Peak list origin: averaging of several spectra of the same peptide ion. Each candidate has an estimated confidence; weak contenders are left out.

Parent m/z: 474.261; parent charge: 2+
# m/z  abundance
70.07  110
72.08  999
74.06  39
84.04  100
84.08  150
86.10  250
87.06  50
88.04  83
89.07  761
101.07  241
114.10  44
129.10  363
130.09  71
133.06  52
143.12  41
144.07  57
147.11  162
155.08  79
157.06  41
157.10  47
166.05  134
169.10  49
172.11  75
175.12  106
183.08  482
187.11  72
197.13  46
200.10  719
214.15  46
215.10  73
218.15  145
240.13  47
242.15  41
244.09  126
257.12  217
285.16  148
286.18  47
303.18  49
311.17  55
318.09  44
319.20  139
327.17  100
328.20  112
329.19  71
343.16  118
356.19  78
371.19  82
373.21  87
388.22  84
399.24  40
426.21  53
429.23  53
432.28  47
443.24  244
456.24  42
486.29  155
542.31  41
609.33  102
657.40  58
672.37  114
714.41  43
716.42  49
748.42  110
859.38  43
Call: AQGV(diox)QLTAK
Certainty: almost certain
Other candidates: none
Chemical formula: C39H70N12O15
Calculated mass: 946.5084 Da
Backbone bonds with an ion: 6 of 8
Protein match: Outer membrane protein A (ompA, P0A910)
Labelled peaks:
ion	m/z
y1	147.11
y2	218.15
y3	319.20
y4	432.28
y7	748.42
b2	200.10
b3	257.12
y1-H2O	129.10
y1-NH3	130.09
b2-NH3	183.08
a2	172.11
int. QL-CO	214.15
int. QL	242.15
int. LTA	286.18
int. V(diox)QL	373.21
immonium V	72.08
immonium T	74.06
immonium Q-NH3	84.04
immonium K-NH3	84.08
immonium L/I	86.10
immonium Q	101.07

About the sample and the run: Sample species: Escherichia coli. Fragment ions were generated by HCD.